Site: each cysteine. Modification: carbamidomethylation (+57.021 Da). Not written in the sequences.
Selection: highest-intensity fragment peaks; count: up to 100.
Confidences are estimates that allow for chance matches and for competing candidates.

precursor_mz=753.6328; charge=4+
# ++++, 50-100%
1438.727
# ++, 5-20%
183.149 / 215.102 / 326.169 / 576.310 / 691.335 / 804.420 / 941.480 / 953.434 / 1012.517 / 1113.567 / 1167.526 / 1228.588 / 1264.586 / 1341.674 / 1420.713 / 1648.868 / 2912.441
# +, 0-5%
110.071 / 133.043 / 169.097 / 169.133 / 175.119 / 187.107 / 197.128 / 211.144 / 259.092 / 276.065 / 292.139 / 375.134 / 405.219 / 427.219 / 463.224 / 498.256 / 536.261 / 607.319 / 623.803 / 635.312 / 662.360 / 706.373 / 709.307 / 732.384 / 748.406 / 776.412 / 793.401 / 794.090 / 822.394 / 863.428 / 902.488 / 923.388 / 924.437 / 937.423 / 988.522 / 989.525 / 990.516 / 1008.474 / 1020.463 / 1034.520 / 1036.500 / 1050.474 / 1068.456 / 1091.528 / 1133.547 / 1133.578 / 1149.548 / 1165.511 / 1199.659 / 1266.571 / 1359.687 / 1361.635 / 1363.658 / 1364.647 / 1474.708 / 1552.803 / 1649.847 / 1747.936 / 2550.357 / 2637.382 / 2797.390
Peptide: VDCSGLGPHIMPVPIPLDTAHLDLSSNR
Chance of being right: 99%
PTMs: only the fixed ones | Elemental formula: C130H211N37O41S2 | Calculated monoisotopic mass: 3010.5005 Da | Mass error: +0.5 ppm | Intensity explained: 79% | Neutral mass: 3010.502 Da | Order taken from the database: G5-L6, G7-I10, S25-N27
Fragment assignments: imm H 110.07, imm C(cam) 133.04, internal PV-CO 169.13, y1 175.12, internal PI-CO 183.15, a2 187.11, internal PV 197.13, internal PI 211.14, b2 215.10, internal DC 276.07, internal GPH 292.14, internal PLD 326.17, b3 375.13, internal PLDT 427.22, y4 463.22, internal PLDTA 498.26, y5 576.31, internal PLDTAH 635.31, y6 691.34, y14^2 776.41, y22^3 794.09, y7 804.42, y8 941.48, y18^2 988.52, y9 1012.52, b10 1036.50, y10 1113.57, b11 1167.53, y11 1228.59, b12 1264.59, y12 1341.67, b13 1363.66, y13-H2O 1420.71, y13 1438.73, y15 1648.87, y16 1747.94, y24 2550.36, y25 2637.38, y26 2797.39, y27 2912.44

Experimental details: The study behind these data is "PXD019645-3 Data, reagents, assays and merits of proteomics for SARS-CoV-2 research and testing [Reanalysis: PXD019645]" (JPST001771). The peptides result from digestion with trypsin. Source instrument: Orbitrap Fusion Lumos.